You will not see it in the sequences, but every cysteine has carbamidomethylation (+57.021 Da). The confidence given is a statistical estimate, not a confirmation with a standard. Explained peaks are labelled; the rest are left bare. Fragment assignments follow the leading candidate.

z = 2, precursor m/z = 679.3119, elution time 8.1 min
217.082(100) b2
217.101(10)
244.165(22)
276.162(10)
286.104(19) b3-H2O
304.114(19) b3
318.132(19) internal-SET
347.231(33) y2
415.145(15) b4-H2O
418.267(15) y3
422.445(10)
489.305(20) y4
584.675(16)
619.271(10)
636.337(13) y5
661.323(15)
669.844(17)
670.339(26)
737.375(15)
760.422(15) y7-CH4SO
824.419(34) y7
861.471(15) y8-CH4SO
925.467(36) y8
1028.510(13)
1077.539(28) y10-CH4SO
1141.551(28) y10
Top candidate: SESETSTM[Oxidation]AAK[Lactyl]K - 90%
Chemical formula: C53H92N14O25S | Calculated mass: 1356.6079 Da | Matched intensity: 71% | Source protein: Protein ARK2N (ARK2N, Q96B23)

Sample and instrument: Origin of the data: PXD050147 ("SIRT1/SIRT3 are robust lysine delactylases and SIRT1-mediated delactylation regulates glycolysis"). The sample was obtained from Homo sapiens. Experimental condition: strain: HepG2; material: cells; health: hepatoblastoma; genotype: SIRT1 knockout; extract: lysine lactylation peptide enrichment (pan anti-Kla). Enzyme used for proteolysis: trypsin. Spectra were recorded on Q Exactive HF using HCD fragmentation.